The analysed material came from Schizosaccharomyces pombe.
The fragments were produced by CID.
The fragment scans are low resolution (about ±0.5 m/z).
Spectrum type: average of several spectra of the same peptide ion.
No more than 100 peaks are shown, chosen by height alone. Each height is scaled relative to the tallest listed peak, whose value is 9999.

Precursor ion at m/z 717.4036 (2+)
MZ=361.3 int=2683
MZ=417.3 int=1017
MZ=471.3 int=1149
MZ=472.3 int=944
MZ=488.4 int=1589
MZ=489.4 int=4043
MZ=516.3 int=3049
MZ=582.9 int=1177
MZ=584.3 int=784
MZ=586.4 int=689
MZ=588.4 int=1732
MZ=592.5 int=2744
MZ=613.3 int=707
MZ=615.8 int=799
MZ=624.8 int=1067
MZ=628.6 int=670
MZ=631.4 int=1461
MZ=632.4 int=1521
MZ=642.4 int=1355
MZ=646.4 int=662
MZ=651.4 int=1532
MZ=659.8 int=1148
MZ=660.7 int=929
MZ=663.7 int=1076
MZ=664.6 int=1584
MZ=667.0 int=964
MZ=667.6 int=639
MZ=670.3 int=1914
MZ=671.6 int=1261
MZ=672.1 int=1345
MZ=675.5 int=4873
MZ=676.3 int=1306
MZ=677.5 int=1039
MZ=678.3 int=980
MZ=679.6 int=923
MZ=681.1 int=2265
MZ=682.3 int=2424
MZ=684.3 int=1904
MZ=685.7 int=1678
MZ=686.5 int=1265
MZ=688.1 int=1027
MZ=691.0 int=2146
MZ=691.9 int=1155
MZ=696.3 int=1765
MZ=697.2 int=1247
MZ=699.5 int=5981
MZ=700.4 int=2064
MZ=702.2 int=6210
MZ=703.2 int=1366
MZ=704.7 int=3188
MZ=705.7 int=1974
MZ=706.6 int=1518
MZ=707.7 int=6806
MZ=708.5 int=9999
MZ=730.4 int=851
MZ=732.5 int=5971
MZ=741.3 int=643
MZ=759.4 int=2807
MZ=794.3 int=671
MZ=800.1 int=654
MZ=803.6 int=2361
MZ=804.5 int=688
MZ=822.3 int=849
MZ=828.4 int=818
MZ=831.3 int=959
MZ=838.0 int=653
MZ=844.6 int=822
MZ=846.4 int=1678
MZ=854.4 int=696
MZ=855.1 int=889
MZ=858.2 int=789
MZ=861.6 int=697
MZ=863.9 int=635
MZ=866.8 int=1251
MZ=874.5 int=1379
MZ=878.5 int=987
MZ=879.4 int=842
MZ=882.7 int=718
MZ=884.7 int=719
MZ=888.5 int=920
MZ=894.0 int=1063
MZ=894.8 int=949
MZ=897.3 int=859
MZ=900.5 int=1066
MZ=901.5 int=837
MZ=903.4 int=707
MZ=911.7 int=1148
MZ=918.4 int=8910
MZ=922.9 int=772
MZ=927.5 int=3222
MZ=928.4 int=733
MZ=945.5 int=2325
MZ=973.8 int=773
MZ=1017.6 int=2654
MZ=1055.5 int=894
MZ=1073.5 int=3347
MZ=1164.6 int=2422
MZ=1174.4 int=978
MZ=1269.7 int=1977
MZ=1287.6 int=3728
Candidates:
#1 GIVFVDAGSVQTLK	0.99
Calculated mass: 1432.7926 Da
Matched intensity: 51%
Source protein: Uncharacterized protein C23C11.06c (SPAC23C11.06c, O13912)
Protein positions: 375-388
Protein's organism: Schizosaccharomyces pombe
Order taken from the database: G1-I2, T12-L13
Fragment annotation: 361.3 y3, 417.3 b4, 471.3 y4-18, 488.4 a5, 489.4 y4, 516.3 b5, 582.9 y11^2, 588.4 y5, 613.3 b6-18, 631.4 b6, 632.4 y12^2, 675.5 y6, 684.3 b7-18, 702.2 b7, 703.2 b7 13C, 708.5 p-18^2, 732.5 y7, 741.3 b8-18, 759.4 b8, 803.6 y8, 804.5 y8 13C, 828.4 b9-18, 846.4 b9, 900.5 y9-18, 918.4 y9, 927.5 b10-18, 928.4 b10-18 13C, 945.5 b10, 1017.6 y10, 1055.5 b11-18, 1073.5 b11, 1164.6 y11, 1269.7 b13-18, 1287.6 b13